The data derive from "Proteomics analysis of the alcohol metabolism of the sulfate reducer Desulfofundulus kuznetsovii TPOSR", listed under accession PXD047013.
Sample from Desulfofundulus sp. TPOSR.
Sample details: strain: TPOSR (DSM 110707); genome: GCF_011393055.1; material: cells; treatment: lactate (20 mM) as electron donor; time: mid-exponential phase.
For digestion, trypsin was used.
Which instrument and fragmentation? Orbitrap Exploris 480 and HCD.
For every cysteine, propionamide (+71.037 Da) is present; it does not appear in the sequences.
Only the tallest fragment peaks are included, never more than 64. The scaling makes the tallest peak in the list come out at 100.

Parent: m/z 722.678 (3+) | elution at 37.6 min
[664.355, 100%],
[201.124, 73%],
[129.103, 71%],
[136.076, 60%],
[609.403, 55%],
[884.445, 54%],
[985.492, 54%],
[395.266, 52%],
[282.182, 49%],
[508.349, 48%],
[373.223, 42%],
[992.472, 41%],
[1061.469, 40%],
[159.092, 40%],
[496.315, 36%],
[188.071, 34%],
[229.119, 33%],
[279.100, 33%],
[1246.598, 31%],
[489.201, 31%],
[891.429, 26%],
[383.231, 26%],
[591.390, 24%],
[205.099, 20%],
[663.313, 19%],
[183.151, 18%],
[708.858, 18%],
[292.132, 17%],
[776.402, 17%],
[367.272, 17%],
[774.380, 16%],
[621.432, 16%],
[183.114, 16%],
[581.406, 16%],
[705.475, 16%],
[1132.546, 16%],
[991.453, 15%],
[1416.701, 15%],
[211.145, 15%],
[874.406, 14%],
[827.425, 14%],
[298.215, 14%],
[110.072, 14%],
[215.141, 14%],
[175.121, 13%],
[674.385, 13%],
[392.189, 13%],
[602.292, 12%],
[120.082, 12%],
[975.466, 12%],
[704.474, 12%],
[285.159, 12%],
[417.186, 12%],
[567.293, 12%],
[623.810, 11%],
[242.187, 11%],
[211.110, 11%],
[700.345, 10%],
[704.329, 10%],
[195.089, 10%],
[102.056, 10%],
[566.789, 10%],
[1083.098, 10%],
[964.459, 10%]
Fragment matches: 205.099: y1 +W; 292.132: y2 +S; 663.313: y5 +KEN; 776.402: y6 +L; 891.429: y7 +D; 992.472: y8 +T; 242.187: b2 +IK; 373.223: b3 +M; 704.329: b6 +DES; 1061.469: b9 +WGN; 874.406: y7-NH3; 102.056: imm E; 159.092: imm W
Candidates, best first:
1. IKMDESWGNLTDLKENSW	very strong, 99%
Mods: none
Formula: C95H144N24O32S
Calculated monoisotopic mass: 2165.0099 Da
Protein: Guanylate kinase (gmk, A0A1M6BQT3)
Position in protein: 185-202
Probable co-eluting peptide: EVYDLMGINFTGYPGHPTR (3+, m/z 723.02): 175.121: y1; 229.119: b2; 664.355: y6; 827.425: y7; 884.445: y8; 985.492: y9; 1246.598: y11; 1416.701: y13